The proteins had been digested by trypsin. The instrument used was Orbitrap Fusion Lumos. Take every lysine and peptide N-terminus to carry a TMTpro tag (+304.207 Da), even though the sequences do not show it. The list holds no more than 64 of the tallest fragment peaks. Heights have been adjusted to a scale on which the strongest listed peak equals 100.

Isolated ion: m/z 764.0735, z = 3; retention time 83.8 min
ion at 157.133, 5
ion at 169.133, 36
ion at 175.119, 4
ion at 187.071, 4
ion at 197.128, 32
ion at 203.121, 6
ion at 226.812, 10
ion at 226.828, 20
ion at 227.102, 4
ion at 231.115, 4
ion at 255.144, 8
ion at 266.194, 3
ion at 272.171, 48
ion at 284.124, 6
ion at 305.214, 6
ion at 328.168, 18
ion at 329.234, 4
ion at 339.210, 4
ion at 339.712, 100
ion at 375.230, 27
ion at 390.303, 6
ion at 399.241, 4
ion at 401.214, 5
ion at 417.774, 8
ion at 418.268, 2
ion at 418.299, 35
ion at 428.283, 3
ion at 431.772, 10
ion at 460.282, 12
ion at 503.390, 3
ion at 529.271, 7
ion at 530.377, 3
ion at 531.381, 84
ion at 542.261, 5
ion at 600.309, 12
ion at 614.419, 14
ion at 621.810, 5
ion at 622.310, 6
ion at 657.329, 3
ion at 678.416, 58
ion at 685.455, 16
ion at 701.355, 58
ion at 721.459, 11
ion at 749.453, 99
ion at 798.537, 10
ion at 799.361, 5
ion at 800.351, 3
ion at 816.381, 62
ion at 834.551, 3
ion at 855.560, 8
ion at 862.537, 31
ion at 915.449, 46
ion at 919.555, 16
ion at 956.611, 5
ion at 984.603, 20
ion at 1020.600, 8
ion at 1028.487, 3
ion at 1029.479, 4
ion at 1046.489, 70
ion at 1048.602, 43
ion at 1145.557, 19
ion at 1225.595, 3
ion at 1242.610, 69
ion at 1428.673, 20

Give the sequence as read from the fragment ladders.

A neutral mass of 2289.199 Da follows from the precursor at m/z 764.0735 with charge 3+.

y series, read from the C-terminus, beginning at water plus a proton (19.018):
y1 175.119: +156.101 = R
y2 272.171: +97.052 = P
y3 401.214: +129.043 = E
y4 529.271: +128.057 = Q
y5 600.309: +71.038 = A
y6 701.355: +101.046 = T
y7 816.381: +115.026 = D
y8 915.449: +99.068 = V
y9 1046.489: +131.040 = M
y10 1145.557: +99.068 = V
y11 1242.610: +97.053 = P
y? 1428.673: +186.063 = a gap consistent with W, or A + D, or E + G
Remainder from the last y ion to MH+: 861.53 = an unresolved gap

From a start of one proton (1.007), the b ions read from the N-terminal end:
b1 418.299: +417.292 = L/I with the terminal +304.21
b2 531.381: +113.082 = L/I
b3 678.416: +147.035 = M(+15.99)
b4 749.453: +71.037 = A
b5 862.537: +113.084 = L/I
b6 919.555: +57.018 = G
b7 1048.602: +129.047 = E

The peptide matched here is LLM[Oxidation]AIGEPVMVDTAQEPR; its mass is calculated as 2289.203 Da. Telling L from I takes more than these masses.

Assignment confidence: very strong, 99%
Matched peaks: y1 at 175.12, y2 at 272.17, y3 at 401.21, y4 at 529.27, y5 at 600.31, y6 at 701.36, y7 at 816.38, y8 at 915.45, y9 at 1046.49, y10 at 1145.56, y11 at 1242.61, y11 2+ at 621.81, y13 at 1428.67, b1 at 418.30, b2 at 531.38, b3 at 678.42, b4 at 749.45, b5 at 862.54, b6 at 919.56, b7 at 1048.60, y2-NH3 at 255.14, y7-NH3 at 799.36, y9-H2O at 1028.49, y11-NH3 at 1225.60, b3-CH4SO at 614.42, b4-CH4SO at 685.46, b5-CH4SO at 798.54, b6-CH4SO at 855.56, b7-CH4SO at 984.60, a1 at 390.30, a2 at 503.39, a4 at 721.46, a7 at 1020.60, internal PV-CO at 169.13, internal GE at 187.07, internal PV at 197.13, internal VM-CO at 203.12, internal EP at 227.10, internal VM at 231.12, internal GEP at 284.12, internal PVM at 328.17, internal PVMVD at 542.26, whole tag at 305.21, y11 2+ M+1 at 622.31